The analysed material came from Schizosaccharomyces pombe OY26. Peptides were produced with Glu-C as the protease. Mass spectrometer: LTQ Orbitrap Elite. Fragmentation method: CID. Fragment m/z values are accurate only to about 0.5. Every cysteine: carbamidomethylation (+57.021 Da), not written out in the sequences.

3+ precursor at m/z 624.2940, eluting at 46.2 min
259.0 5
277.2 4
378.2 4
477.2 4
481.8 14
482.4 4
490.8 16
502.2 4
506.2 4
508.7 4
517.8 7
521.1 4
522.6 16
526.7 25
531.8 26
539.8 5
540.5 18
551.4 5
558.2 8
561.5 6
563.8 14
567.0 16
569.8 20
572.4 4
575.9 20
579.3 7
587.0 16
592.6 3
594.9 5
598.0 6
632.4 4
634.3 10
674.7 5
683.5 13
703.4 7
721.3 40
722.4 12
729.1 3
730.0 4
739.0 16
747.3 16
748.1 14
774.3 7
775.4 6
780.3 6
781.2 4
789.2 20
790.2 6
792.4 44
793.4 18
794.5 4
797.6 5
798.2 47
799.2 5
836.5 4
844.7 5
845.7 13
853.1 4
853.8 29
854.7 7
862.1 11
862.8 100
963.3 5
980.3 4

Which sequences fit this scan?
QKSSFASEDVASKQTEE
ID confidence: 0.99

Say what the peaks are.
277.2 = y2, 378.2 = y3, 506.2 = y4, 634.3 = y5, 721.3 = y6, 792.4 = y7, 980.3 = b9, 490.8 = b9(2+), 540.5 = b10(2+), 575.9 = b11(2+), 683.5 = b13(2+), 747.3 = b14(2+), 798.2 = b15(2+), 862.8 = b16(2+), 703.4 = y6-18, 774.3 = y7-18, 481.8 = b9-18(2+), 567.0 = b11-18(2+), 722.4 = y6 isotope, 793.4 = y7 isotope

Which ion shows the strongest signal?
The ion b16(2+) gives the peak at m/z 862.8; it corresponds to the first 16 residues (QKSSFASEDVASKQTE), charge 2+.

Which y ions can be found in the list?
y2, y3, y4, y5, y6 and y7.

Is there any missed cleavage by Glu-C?
No cut occurred after E8 and E16, so the count is 2.

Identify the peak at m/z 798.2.
The ion b15(2+) gives the peak at m/z 798.2; it corresponds to the first 15 residues (QKSSFASEDVASKQT), charge 2+.